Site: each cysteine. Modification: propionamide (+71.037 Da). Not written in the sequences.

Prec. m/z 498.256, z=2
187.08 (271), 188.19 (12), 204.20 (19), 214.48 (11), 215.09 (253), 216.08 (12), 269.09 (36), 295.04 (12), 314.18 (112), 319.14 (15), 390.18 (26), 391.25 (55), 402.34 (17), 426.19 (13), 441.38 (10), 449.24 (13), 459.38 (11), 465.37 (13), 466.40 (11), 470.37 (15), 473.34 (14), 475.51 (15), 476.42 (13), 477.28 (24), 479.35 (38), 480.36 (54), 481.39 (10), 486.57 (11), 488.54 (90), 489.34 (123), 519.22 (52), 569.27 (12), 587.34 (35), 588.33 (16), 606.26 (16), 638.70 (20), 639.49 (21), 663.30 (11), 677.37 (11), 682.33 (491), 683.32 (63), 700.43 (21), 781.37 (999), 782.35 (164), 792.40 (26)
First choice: TLVYEADGK
ID confidence: near certain
Close rivals: none
Mods: none
Theoretical neutral mass: 994.4971 Da
Intensity explained: 81%
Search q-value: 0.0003
Protein: Proline--tRNA ligase 1 (proS1, Q18CD2)
Protein positions: 279-287
Neutral mass: 994.497 Da
Stretches of unproven order: T1-L2, A6-D7, G8-K9
Assigned peaks:
187.08 271 a2 or y2-NH3
188.19 12 unknown
204.20 19 unknown
214.48 11 unknown
215.09 253 b2
216.08 12 unknown
269.09 36 unknown
295.04 12 unknown
314.18 112 b3
319.14 15 unknown
390.18 26 y4
391.25 55 y7(2+)
402.34 17 unknown
426.19 13 unknown
441.38 10 unknown
449.24 13 unknown
459.38 11 unknown
465.37 13 unknown
466.40 11 unknown
470.37 15 unknown
473.34 14 unknown
475.51 15 unknown
476.42 13 unknown
477.28 24 b4
479.35 38 unknown
480.36 54 unknown
481.39 10 unknown
486.57 11 unknown
488.54 90 unknown
489.34 123 prec-H2O(2+)
519.22 52 y5
569.27 12 unknown
587.34 35 unknown
588.33 16 unknown
606.26 16 unknown
638.70 20 unknown
639.49 21 unknown
663.30 11 unknown
677.37 11 unknown
682.33 491 y6
683.32 63 y6 M+1
700.43 21 unknown
781.37 999 y7
782.35 164 y7 M+1
792.40 26 b7

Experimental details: The biological material was derived from Clostridioides difficile 630. Sample conditions: strain: 630Δerm; material: cells; extract: cytosolic protein fraction; medium: brain heart infusion (BHI) complex medium; time: late exponential phase; internal standard: 15N-labelled cells grown on 15N-CDCM. Protein digestion was performed with trypsin. Mass spectrometer LTQ Orbitrap Velos, fragmentation CID. Fragment m/z values are accurate only to about 0.5.